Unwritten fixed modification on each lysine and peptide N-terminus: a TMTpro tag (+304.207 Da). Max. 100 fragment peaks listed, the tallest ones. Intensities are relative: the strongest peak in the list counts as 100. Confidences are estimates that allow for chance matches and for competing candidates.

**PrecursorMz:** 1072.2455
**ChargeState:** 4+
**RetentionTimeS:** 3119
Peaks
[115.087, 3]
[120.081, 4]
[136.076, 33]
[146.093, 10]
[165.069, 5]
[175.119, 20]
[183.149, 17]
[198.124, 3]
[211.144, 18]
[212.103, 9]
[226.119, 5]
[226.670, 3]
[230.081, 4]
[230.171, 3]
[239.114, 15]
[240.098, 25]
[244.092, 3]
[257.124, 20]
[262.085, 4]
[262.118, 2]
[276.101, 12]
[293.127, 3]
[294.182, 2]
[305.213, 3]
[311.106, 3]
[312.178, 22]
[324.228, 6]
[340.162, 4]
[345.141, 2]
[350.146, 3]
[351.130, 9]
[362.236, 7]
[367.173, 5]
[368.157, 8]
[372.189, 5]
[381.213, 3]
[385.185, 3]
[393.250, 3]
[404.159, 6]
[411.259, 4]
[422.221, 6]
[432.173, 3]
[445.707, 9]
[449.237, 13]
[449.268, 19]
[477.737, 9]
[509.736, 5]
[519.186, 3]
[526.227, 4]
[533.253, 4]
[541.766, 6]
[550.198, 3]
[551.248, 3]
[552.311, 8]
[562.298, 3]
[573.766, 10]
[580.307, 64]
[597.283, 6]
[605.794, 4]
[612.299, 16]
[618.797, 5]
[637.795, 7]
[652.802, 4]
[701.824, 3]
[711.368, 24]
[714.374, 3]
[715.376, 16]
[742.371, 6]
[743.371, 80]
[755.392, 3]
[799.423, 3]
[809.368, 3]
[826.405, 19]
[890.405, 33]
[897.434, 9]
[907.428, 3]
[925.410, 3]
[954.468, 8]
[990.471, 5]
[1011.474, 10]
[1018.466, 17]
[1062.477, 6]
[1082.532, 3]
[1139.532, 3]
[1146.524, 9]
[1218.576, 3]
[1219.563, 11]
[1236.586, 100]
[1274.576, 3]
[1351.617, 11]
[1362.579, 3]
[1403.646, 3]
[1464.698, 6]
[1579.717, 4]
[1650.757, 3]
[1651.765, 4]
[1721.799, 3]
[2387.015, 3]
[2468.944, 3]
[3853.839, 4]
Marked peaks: 175.12 y1; 312.18 y2; 449.24 y3; 612.30 y4; 711.37 y5; 897.43 y7; 1011.47 y8; 1139.53 y9; 1236.59 y10; 618.80 y10 2+; 1351.62 y11; 1464.70 y12; 1579.72 y13; 1650.76 y14; 1721.80 y15; 362.24 b1; 449.27 b2; 580.31 b3; 743.37 b4; 890.41 b5; 1018.47 b6; 1146.52 b7; 1274.58 b8; 809.37 y6-NH3; 1218.58 y10-H2O; 1219.56 y10-NH3; 562.30 b3-H2O; 826.41 b5-CH4SO; 954.47 b6-CH4SO; 1082.53 b7-CH4SO; 552.31 a3; 715.38 a4; 990.47 a6; 183.15 int PL-CO; 198.12 int QP-CO; 211.14 int PL; 226.12 int QP; 244.09 int QD; 257.12 int QQ; 262.09 int NM(ox); 262.12 int FN; 276.10 int M(ox)Q; 311.11 int YM(ox); 324.23 int PLL; 340.16 int PQN; 345.14 int TQD; 385.19 int QQQ; 404.16 int M(ox)QQ; 411.26 int PLLS; 432.17 int STQD; 526.23 int PQNAD; 120.08 F immonium; 136.08 Y immonium; 305.21 cleaved tag; 1651.77 y14 iso1
Top hit: GSMYM(ox)QQQQPLLSTQDFNM(ox)AADIDPQNADVYHHR
Certainty: 0.99
Close rivals: nothing close
Modified residues: oxidation on M5 and oxidation on M19; Elemental formula: C176[13C]7H278N50[15N]2O61S3; Calculated monoisotopic mass: 4284.9588 Da; Intensity explained: 75%; Protein match: Mitochondrial import receptor subunit TOM70 (TOMM70, O94826); Protein positions: 374-407; Taxon: Homo sapiens; Measured neutral mass: 4284.953 Da

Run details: The sample analysed here came from Homo sapiens. The sample: strain: LNCaP; material: nuclear lysate. Digest: trypsin. Fragmentation: HCD; instrument: Orbitrap Exploris 480.